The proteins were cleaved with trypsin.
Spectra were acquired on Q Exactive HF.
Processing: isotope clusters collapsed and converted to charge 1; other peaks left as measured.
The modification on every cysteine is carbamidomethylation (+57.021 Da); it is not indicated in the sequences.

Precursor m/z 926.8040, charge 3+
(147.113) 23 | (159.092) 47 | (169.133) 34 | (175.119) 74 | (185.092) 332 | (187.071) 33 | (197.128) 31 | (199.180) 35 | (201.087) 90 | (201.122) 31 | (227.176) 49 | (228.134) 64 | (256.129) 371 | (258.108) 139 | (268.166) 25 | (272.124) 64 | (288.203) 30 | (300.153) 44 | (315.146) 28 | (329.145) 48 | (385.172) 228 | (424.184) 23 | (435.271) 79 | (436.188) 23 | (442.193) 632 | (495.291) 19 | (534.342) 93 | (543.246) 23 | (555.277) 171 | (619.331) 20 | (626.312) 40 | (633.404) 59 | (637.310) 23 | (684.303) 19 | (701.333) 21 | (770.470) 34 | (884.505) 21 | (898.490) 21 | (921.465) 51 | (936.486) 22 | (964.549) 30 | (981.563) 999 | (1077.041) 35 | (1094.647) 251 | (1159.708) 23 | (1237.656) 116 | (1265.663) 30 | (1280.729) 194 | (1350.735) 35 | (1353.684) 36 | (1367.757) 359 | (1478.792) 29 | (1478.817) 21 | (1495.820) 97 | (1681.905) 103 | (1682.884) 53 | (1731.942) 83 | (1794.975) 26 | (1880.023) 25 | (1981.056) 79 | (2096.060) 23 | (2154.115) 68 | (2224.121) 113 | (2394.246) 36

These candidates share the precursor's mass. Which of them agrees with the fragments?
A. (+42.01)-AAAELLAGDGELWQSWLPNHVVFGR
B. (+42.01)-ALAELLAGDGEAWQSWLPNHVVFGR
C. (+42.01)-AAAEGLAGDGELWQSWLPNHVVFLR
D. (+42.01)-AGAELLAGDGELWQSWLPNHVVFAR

Option C, (+42.01)-AAAEGLAGDGELWQSWLPNHVVFLR. Looking at matched b and y ions, we get 5 for A, 1 for B, 25 for C and 1 for D.

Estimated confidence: almost certain, 99%
Annotated peaks: 175.119 y1, 288.203 y2, 435.271 y3, 534.342 y4, 633.404 y5, 770.470 y6, 884.505 y7, 981.563 y8, 1094.647 y9, 1280.729 y10, 1367.757 y11, 1495.820 y12, 1681.905 y13, 1794.975 y14, 1981.056 y16, 2096.060 y17, 1077.041 y18^2, 2224.121 y19, 2394.246 y21, 185.092 b2, 256.129 b3, 385.172 b4, 442.193 b5, 555.277 b6, 626.312 b7, 964.549 y8-NH3, 1350.735 y11-NH3, 1478.792 y12-NH3, 424.184 b5-H2O, 228.134 a3, 187.071 int(EG), 201.087 int(AE), 258.108 int(AEG), 272.124 int(AAE), 300.153 int(EGL), 315.146 int(WQ), 329.145 int(AAEG), 159.092 Imm-W